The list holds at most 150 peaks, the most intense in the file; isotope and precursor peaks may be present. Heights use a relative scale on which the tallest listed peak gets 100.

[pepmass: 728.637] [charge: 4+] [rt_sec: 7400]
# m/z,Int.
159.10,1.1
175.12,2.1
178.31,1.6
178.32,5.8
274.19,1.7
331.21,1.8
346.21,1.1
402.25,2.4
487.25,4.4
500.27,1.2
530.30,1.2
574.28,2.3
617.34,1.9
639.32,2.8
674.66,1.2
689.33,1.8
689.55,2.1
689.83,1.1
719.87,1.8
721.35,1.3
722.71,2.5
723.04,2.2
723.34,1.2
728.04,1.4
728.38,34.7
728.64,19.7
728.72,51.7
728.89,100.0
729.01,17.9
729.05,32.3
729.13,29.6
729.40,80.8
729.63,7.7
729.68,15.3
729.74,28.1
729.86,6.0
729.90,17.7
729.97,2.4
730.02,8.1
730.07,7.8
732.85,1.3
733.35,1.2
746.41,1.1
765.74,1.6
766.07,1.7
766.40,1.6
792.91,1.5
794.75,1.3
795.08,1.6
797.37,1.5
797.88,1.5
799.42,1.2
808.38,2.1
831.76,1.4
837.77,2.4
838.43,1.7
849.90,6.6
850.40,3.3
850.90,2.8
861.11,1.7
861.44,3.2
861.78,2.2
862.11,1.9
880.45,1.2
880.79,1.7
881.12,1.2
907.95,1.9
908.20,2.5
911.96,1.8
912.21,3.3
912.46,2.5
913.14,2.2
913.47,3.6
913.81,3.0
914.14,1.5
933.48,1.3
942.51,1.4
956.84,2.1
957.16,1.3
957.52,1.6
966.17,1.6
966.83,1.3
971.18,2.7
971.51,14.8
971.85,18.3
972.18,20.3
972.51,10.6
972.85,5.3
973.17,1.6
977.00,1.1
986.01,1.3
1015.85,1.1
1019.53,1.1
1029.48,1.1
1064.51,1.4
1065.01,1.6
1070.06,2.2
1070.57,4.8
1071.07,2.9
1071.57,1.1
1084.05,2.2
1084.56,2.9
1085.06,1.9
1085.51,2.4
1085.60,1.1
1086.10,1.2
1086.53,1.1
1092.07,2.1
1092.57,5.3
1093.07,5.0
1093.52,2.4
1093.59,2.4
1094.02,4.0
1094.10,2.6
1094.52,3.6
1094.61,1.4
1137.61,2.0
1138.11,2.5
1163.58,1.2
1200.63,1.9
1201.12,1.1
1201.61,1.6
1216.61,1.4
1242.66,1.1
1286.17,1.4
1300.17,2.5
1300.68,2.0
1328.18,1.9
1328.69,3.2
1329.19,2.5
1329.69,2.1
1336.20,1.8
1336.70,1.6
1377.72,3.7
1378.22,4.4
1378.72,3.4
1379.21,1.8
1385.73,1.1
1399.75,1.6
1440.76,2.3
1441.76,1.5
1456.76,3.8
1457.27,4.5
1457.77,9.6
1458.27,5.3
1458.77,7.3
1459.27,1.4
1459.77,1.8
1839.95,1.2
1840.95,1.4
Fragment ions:
175.12  y(1) +R
274.19  y(2) +V
331.21  y(3) +G
402.25  y(4) +A
530.30  y(5) +Q
617.34  y(6) +S
159.10  z(1) +R
942.51  z(9)
1385.73  z(14)
1137.61  z(24) 2+
933.48  z(29) 3+
765.74  b(24) 3+
794.75  b(25) 3+ +S
861.11  b(27) 3+ +QA
913.14  b(29) 3+ +GV
639.32  c(6)
792.91  c(17) 2+
986.01  c(21) 2+
1328.18  c(28) 2+
1377.72  c(29) 2+ +V
1085.60  z(11)+H
1457.77  z(15)+H
728.64  prec 4+
971.18  prec 3+
766.07  b(24) 3+ M+1
766.40  b(24) 3+ M+2
795.08  b(25) 3+ M+1
861.44  b(27) 3+ M+1
861.78  b(27) 3+ M+2
862.11  b(27) 3+ M+3
913.47  b(29) 3+ M+1
913.81  b(29) 3+ M+2
914.14  b(29) 3+ M+3
1138.11  z(24) 2+ M+1
1328.69  c(28) 2+ M+1
1329.19  c(28) 2+ M+2
1329.69  c(28) 2+ M+3
1378.22  c(29) 2+ M+1
1378.72  c(29) 2+ M+2
1379.21  c(29) 2+ M+3
1458.77  z(15)+H M+1
1459.77  z(15)+H M+2
Putative peptide: PQTSAHHVSIIGGGPAGLMAAEVLSQAGVR
Assignment confidence: very likely, 90%
Theoretical neutral mass: 2910.5134 Da
Intensity explained: 15%
Bond coverage: 11 of 29
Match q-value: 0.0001
Order not shown by the fragments: Q2-H6, H7-A16, L18-A21, E22-L24

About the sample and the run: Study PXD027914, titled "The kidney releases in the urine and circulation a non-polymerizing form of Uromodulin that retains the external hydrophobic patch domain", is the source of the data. Protein digestion was performed with trypsin. The fragmentation method was EThcD.